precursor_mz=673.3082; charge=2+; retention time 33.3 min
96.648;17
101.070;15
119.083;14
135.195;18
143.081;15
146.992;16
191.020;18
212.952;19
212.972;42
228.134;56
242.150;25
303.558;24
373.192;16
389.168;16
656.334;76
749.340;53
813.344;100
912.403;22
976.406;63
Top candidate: AAVQYPYDM[+15.9949]GSK 0.90
Monoisotopic mass: 1344.6020 Da
Backbone bonds with an ion: 4 of 11
Source protein: Peroxisomal bifunctional enzyme (EHHADH, A0AAA9SND8)
Protein's organism: Bos taurus
Precursor neutral mass: 1344.602 Da
Specificity: one end was not made by the enzyme
Ions assigned:
96.648;17 [?]
101.070;15 [imm. Q]
119.083;14 [?]
135.195;18 [?]
143.081;15 [b2]
146.992;16 [?]
191.020;18 [?]
212.952;19 [?]
212.972;42 [?]
228.134;56 [?]
242.150;25 [b3]
303.558;24 [?]
373.192;16 [?]
389.168;16 [?]
656.334;76 [?]
749.340;53 [?]
813.344;100 [y7]
912.403;22 [?]
976.406;63 [y8]

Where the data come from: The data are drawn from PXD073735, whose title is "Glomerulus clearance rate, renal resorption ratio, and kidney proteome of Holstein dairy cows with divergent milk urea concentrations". Derived from Bos taurus. Sample conditions: strain: German Holstein; material: kidney cortex and medulla; medium: total mixed ration, 15% crude protein. The peptides come from proteins digested with trypsin. MS used: Q Exactive HF.